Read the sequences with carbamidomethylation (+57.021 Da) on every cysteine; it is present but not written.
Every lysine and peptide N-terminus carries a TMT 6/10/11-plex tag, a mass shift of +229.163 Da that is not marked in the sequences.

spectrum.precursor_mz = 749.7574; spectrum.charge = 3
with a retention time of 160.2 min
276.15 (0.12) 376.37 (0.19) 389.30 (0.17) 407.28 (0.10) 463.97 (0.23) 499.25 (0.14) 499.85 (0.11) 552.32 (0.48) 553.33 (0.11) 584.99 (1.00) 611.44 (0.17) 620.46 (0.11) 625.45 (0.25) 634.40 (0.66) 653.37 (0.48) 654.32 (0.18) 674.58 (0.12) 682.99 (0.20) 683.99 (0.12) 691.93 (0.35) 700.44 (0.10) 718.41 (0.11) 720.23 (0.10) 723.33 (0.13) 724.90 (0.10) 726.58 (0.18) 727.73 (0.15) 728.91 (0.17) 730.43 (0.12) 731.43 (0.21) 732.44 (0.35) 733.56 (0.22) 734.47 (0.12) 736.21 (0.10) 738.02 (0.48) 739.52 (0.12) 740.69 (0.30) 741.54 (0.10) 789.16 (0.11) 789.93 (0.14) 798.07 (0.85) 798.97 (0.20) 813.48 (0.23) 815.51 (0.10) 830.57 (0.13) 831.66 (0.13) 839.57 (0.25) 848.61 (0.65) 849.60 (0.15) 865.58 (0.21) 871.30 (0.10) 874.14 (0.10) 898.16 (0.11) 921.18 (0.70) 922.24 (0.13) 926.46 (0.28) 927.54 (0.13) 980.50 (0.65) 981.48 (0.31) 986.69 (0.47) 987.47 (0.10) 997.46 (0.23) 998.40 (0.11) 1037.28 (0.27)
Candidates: {"VQENLLANGVDLVTYITR": "confident"}
Formula: C97[13C]4H168N25[15N]O31
Share of listed intensity explained: 58%
Cleavages seen: 12 of 17
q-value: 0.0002
From protein: V-type proton ATPase subunit C 1 (ATP6V1C1, P21283)
Residues: 87-104
Taxon: Homo sapiens
Precursor neutral mass: 2246.250 Da
Explained peaks: 276.15 y2, 389.30 y3, 552.32 y4, 553.33 y4+i, 584.99 b9^2, 634.40 b10^2, 653.37 y5, 654.32 y5+i, 682.99 b11-18^2, 691.93 b11^2, 700.44 b4, 739.52 b12-18^2, 798.07 b13^2, 813.48 b5, 831.66 y15^2, 848.61 b14^2, 865.58 y7, 921.18 b15-18^2, 926.46 b6, 927.54 b6+i, 980.50 y8, 981.48 y8+i, 986.69 b16^2, 1037.28 b17^2

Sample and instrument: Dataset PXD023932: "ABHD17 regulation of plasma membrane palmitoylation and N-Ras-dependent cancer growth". The biological source of the sample is Homo sapiens. The sample: strain: OCI-AML3; material: cells. enzyme=trypsin. The spectra were recorded with CID fragmentation. Fragment masses are of low resolution, good to about 0.5 m/z.